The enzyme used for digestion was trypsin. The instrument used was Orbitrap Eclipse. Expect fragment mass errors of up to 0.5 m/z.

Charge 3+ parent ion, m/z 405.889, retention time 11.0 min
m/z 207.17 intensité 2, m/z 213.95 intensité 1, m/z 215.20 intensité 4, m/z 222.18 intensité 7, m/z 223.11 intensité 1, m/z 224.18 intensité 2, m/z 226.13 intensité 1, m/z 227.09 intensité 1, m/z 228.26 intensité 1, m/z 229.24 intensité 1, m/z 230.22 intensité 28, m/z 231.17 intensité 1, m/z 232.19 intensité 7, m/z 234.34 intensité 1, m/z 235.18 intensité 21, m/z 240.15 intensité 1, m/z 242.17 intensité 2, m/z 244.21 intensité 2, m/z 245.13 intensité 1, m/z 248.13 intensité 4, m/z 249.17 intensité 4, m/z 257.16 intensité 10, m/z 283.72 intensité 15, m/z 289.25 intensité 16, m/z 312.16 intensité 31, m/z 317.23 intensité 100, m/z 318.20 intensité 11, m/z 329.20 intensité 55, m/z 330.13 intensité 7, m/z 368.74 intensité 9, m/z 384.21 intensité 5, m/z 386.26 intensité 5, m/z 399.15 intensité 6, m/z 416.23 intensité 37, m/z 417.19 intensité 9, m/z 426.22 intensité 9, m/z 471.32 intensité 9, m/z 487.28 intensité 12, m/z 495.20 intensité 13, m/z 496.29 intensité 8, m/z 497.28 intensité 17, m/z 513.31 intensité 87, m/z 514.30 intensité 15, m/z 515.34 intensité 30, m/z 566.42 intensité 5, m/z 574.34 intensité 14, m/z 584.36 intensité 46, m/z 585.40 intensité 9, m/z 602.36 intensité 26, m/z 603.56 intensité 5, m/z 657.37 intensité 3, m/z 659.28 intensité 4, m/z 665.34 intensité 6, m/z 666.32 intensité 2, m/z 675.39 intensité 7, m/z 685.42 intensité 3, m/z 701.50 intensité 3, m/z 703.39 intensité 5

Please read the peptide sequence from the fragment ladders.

Charge 3+ and m/z 405.889 put the neutral mass of the precursor at 1214.645 Da.

y ions read from the C-terminal end; the starting point is water plus a proton (19.018):
y2 232.19: +213.17 = a gap that fits G + R, or N + V (order open)
y3 329.20: +97.01 = P
y4 416.23: +87.03 = S
y5 513.31: +97.08 = P
y7 701.50: +188.19 = a gap that fits G + M, or S + T (order open)
Gap from the last y ion to MH+: 514.15 = a gap that fits E + R, or V + W, after taking off the terminal +229.16 (order open)

Take a proton (1.007) as the start and read the b series from the N-terminus:
b1 317.23: +316.22 = S with the terminal +229.16
b3 515.34: +198.11 = a gap that fits P + T, or V + V (order open)
b4 602.36: +87.02 = S
b5 703.39: +101.03 = T

These singly charged ions give only part of the sequence: (+229.16)-S{198.11}STPSP{213.17}.

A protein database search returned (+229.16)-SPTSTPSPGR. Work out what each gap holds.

The gap of 198.11 is PT, calculated 198.100.
The gap of 213.17 is GR, calculated 213.123.
Total: 1214.646 Da calculated, 1214.645 Da from the precursor.

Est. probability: 0.99
Fragment ions: [(317.23, "b1"), (513.31, "y5"), (329.20, "y3"), (584.36, "b4-H2O"), (416.23, "y4"), (312.16, "y3-NH3"), (515.34, "b3"), (602.36, "b4"), (497.28, "b3-H2O"), (289.25, "a1"), (514.30, "y5 13C"), (574.34, "a4"), (487.28, "a3"), (257.16, "y5^2+"), (585.40, "b4-H2O 13C"), (417.19, "y4 13C"), (232.19, "y2"), (386.26, "a2"), (703.39, "b5"), (215.20, "y2-NH3"), (685.42, "b5-H2O"), (701.50, "y7")]